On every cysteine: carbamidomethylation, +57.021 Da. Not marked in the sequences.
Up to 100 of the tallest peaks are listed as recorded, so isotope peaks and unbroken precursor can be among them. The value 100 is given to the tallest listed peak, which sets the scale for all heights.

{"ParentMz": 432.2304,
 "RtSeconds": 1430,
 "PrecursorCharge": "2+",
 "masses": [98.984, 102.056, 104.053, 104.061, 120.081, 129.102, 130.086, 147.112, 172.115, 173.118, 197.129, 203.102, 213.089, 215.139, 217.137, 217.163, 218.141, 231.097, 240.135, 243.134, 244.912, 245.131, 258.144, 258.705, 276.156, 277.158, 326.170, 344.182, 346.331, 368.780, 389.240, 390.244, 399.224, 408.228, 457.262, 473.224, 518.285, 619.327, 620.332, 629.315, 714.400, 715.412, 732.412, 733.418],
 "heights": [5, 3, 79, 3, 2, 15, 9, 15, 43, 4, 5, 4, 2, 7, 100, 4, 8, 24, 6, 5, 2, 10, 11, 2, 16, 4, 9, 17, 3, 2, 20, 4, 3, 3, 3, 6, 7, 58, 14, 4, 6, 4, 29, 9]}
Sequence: MLTELEK (good)
Modifications: none | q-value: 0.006 | Measured neutral mass: 862.446 Da | Residues whose order the peaks leave open: none
Peak assignments: 102.056 -> imm E | 104.053 -> imm M | 129.102 -> y1-H2O | 130.086 -> y1-NH3 | 147.112 -> y1 | 197.129 -> int(LT-H2O) | 203.102 -> int(TE-CO) | 215.139 -> int(LT) | 217.137 -> a2 | 218.141 -> a2+i | 231.097 -> int(TE) | 243.134 -> int(EL) | 245.131 -> b2 | 258.144 -> y2-H2O | 276.156 -> y2 | 277.158 -> y2+i | 326.170 -> int(LTE-H2O) | 344.182 -> int(LTE) | 389.240 -> y3 | 390.244 -> y3+i | 457.262 -> int(LTEL) | 473.224 -> int(TELE) | 518.285 -> y4 | 619.327 -> y5 | 620.332 -> y5+i | 714.400 -> y6-H2O | 732.412 -> y6 | 733.418 -> y6+i

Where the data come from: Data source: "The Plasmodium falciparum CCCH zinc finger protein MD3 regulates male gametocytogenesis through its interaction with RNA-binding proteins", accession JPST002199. Recorded for this sample: organism: Plasmodium falciparum. The protease used was trypsin. The technique used to fragment the peptides was HCD.